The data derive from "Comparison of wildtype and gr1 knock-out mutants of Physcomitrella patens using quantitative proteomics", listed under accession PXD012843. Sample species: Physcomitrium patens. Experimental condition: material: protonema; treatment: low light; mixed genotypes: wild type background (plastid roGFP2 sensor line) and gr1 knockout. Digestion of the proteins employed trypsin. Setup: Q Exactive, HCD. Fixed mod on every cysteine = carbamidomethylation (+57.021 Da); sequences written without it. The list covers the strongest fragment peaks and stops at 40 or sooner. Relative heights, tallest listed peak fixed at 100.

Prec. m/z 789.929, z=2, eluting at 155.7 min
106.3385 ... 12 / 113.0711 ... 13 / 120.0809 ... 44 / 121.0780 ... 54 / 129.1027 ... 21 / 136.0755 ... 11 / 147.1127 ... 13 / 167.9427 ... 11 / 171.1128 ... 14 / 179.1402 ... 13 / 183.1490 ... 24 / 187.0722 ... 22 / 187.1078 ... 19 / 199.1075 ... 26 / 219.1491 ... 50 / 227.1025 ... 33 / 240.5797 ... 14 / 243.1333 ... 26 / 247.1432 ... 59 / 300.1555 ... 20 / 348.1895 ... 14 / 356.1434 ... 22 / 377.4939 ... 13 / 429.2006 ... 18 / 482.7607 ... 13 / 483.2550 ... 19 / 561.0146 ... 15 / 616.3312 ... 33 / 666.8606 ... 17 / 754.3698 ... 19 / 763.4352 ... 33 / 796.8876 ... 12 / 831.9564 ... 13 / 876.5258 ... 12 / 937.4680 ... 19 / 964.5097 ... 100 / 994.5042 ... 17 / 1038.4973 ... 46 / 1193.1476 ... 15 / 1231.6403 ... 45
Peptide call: VFTPEEISAM[+15.9949]VLVK
ID confidence: fairly confident
Other candidates: none
PTMs: oxidation on M10
Formula: C72H119N15O22S
Monoisotopic mass: 1577.8375 Da
Share of listed intensity explained: 37%
Bonds covered: 5 of 13
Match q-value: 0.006
From protein: Uncharacterized protein (LOC112288048, A9T7Y9)
Protein positions: 141-154
Neutral mass: 1577.843 Da
Residues whose order the peaks leave open: V1-F2, P4-E6, S8-V13
Peak annotations:
m/z 120.08: imm(F)
m/z 129.10: y1-H2O
m/z 147.11: y1
m/z 219.15: a2
m/z 247.14: b2
m/z 348.19: b3
m/z 356.14: PEE internal
m/z 616.33: y11^2+
m/z 666.86: y12^2+
m/z 763.44: y7
m/z 876.53: y8
m/z 1231.64: y11